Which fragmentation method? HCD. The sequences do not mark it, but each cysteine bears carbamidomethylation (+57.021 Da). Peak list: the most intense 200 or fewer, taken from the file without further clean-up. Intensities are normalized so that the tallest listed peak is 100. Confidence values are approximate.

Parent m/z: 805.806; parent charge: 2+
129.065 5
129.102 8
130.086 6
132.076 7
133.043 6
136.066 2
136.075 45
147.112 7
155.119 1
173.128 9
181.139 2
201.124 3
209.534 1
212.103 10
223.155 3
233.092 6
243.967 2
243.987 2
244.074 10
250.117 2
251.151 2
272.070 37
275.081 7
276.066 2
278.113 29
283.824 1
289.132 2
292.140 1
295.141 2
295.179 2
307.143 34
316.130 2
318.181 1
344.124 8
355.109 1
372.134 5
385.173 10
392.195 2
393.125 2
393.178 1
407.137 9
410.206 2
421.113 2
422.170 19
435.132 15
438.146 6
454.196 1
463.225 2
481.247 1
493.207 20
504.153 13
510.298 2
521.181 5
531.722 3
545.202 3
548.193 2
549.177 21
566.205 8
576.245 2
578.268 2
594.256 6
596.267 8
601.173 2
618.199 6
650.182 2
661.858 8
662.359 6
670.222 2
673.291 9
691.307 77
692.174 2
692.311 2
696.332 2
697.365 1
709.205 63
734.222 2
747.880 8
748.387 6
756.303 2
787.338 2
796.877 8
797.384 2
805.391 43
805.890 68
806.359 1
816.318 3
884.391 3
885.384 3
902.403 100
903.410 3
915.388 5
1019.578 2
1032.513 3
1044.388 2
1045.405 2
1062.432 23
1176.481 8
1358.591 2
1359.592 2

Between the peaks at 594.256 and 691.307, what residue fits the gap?
gap=97.051; residue=proline (P); residue mass=97.053

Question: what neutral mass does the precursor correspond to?
The m/z less the proton mass (1.00728), all multiplied by 2, is 1609.597 Da.

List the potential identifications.
[-17.0265]-QCYNCPNPTADCK
Estimated confidence: 99%

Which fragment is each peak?
147.112: y1+
307.143: y2+
422.170: y3+
493.207: y4+
594.256: y5+
691.307: y6+
902.403: y8+
1062.432: y9+
531.722: y9++
1176.481: y10+
272.070: b2+
435.132: b3+
549.177: b4+
709.205: b5+
129.102: y1-H2O+
130.086: y1-NH3+
289.132: y2-H2O+
576.245: y5-H2O+
673.291: y6-H2O+
787.338: y7-H2O+
884.391: y8-H2O+
1045.405: y9-NH3+
692.174: b5-NH3+
244.074: a2+
407.137: a3+
521.181: a4+
212.103: internal-PN
250.117: internal-YN-CO
275.081: internal-NC
276.066: internal-DC
278.113: internal-YN
372.134: internal-NCP
385.173: internal-PTAD
410.206: internal-PNPT
438.146: internal-CYN
545.202: internal-PTADC
596.267: internal-PNPTAD
133.043: Imm-C(cam)
136.075: Imm-Y
692.311: y6+ 13C
903.410: y8+ 13C

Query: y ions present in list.
y1, y2, y3, y4, y5, y6, y8, y9 and y10.

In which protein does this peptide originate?
CD59 glycoprotein (CD59, P13987), residues 27 to 39.